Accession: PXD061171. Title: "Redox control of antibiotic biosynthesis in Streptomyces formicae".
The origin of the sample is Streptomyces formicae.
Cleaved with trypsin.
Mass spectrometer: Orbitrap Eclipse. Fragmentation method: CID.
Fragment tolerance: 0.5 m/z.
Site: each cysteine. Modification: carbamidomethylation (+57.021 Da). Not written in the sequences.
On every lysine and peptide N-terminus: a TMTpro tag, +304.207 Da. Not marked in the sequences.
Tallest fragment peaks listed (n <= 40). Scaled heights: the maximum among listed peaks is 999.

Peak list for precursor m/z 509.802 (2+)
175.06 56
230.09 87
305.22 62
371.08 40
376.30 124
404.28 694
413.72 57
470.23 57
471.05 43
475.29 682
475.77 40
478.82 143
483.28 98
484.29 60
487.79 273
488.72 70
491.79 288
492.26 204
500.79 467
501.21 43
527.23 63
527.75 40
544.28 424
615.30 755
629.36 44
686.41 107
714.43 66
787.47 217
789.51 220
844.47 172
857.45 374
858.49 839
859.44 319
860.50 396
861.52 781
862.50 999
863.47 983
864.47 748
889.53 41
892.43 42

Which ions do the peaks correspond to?
| m/z | ion |
|---|---|
| 175.06 | y1 +R |
| 544.28 | y6 |
| 615.30 | y7 +A |
| 404.28 | b1 +V |
| 475.29 | b2 +A |
| 629.36 | b4 +PG |
| 686.41 | b5 +G |
| 787.47 | b6 +T |
| 844.47 | b7 +G |
| 527.23 | y6-NH3 |
| 376.30 | a1 |
| 500.79 | parent-H2O(2+) |

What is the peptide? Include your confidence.
VAPGGTGR [very strong]

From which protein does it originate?
Alpha-N-acetylglucosaminidase (KY5_2214, A0A291Q6K1), residues 800 to 807.